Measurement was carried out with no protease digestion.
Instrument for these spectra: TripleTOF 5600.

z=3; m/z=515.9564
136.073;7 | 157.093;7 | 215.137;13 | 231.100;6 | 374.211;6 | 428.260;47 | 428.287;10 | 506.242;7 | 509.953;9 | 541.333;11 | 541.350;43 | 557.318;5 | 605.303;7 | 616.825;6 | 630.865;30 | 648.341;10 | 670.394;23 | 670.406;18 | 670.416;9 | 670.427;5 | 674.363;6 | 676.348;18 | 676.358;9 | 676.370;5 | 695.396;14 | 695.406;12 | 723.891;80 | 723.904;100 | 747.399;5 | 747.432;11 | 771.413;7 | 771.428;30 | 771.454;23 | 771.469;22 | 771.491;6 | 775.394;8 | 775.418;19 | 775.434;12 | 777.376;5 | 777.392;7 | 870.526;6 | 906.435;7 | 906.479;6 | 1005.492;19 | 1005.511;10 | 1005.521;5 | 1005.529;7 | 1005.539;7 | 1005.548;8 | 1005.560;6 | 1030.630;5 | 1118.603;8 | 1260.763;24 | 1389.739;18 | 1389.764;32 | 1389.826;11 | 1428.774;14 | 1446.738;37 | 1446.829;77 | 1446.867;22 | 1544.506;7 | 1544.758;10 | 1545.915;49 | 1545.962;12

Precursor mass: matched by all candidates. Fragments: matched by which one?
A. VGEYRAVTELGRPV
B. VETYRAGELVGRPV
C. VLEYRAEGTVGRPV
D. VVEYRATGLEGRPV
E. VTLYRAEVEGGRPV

A = VGEYRAVTELGRPV. b and y ions that find a matching peak: 18 for A, 8 for B, 6 for C, 9 for D and 7 for E.

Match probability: 99%
Fragment annotation: 215.137 = y2 +PV, 428.260 = y4 +GR, 541.350 = y5 +L, 670.394 = y6 +E, 771.428 = y7 +T, 870.526 = y8 +V, 1260.763 = y11 +YRA, 630.865 = y11^2+, 1389.739 = y12 +E, 695.396 = y12^2+, 1446.738 = y13 +G, 723.891 = y13^2+, 157.093 = b2 +VG, 605.303 = b5 +EYR, 676.348 = b6 +A, 775.418 = b7 +V, 1005.492 = b9 +TE, 1118.603 = b10 +L, 1428.774 = b13 +GRP, 648.341 = a6, 509.953 = prec-H2O^3+, 231.100 = internal TE, 506.242 = internal GEYR, 136.073 = Y immonium